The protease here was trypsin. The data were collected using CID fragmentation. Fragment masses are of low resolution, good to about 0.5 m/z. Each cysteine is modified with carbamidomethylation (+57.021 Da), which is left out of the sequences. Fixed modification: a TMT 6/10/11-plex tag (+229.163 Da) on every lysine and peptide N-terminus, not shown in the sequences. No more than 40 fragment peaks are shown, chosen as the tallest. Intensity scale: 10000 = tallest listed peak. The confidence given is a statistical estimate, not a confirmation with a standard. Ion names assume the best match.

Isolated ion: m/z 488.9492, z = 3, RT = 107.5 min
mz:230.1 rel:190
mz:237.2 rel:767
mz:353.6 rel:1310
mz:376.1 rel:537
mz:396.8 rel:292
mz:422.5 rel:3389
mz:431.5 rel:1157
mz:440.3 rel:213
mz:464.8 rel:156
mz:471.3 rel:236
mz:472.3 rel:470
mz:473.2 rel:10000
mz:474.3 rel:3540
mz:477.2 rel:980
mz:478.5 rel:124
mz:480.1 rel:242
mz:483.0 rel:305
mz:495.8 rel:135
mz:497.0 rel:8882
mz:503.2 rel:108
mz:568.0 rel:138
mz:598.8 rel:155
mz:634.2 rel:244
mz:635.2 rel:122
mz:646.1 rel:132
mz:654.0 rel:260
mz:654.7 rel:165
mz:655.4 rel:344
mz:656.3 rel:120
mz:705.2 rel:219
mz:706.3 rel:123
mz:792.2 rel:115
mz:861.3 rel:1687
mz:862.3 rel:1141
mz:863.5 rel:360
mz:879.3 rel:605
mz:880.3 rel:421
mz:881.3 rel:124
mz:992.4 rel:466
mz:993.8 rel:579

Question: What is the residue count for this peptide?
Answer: The peptide has 9 residues.

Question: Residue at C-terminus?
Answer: K (lysine).

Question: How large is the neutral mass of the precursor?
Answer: Applying (m/z − 1.00728) × 3 yields 1463.826 Da.

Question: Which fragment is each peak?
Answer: 376.1 [y1 +K], 473.2 [y2 +P], 237.2 [y2(2+)], 503.2 [b2 +LC], 634.2 [b3 +M], 705.2 [b4 +A], 353.6 [b4(2+)], 396.8 [b5(2+) +S], 879.3 [b6 +S], 440.3 [b6(2+)], 992.4 [b7 +L], 497.0 [b7(2+)], 655.4 [y4-H2O], 861.3 [b6-H2O], 431.5 [b6-H2O(2+) or b6-NH3(2+)], 483.0 [precursor-H2O(3+)], 474.3 [y2 M+1], 635.2 [b3 M+1], 656.3 [y4-H2O M+1], 706.3 [b4 M+1], 862.3 [b6-H2O M+1], 880.3 [b6 M+1]

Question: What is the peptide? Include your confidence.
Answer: LCMASSLPK (confidence 99%)

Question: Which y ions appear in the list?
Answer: y1 and y2.

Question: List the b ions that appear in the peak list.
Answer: b2, b3, b4, b5, b6 and b7.

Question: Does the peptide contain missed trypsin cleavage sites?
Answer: None were missed.

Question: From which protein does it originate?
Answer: Ras-specific guanine nucleotide-releasing factor 1 (Rasgrf1, P27671, Mus musculus), residues 789 to 797.